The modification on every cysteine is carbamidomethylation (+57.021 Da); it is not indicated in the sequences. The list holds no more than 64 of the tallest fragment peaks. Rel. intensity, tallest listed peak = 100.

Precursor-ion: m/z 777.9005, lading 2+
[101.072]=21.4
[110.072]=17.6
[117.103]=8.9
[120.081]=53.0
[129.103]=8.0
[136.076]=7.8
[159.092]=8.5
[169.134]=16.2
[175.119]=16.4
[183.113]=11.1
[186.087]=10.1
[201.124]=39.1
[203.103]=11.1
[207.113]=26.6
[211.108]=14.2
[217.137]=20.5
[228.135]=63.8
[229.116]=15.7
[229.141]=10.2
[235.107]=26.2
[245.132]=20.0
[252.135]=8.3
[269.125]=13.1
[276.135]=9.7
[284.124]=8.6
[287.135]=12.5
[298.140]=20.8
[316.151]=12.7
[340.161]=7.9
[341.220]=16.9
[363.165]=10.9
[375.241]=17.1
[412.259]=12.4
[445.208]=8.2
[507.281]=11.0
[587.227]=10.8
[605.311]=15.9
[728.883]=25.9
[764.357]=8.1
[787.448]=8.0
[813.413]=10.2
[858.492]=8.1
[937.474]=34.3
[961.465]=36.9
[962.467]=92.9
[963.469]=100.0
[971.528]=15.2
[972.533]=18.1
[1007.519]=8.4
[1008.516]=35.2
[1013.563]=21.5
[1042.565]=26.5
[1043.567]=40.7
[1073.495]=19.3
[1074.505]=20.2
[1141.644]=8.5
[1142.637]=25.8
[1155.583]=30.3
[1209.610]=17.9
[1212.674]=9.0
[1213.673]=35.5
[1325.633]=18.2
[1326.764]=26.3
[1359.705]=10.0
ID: GQTLFAGYTDNLVR
Conf.: highly likely
Runners-up: -
Modifications: none; Calculated mass: 1553.7838 Da; Error: +1.7 ppm; Explained intensity: 18%; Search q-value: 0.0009; Termini: one end was not made by the enzyme
Annotated peaks: 120.081 -> immonium F, 1008.516 -> y9, 937.474 -> y8, 1155.583 -> y10, 101.072 -> immonium Q, 175.119 -> y1, 269.125 -> b3-H2O, 287.135 -> b3, 186.087 -> b2, 136.076 -> immonium Y

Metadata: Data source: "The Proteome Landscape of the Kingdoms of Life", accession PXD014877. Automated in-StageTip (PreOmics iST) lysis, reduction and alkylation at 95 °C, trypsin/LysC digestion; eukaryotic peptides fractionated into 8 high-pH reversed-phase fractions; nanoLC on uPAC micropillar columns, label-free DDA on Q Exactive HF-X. Proteins were proteolysed with trypsin. The experiment used HCD for fragmentation.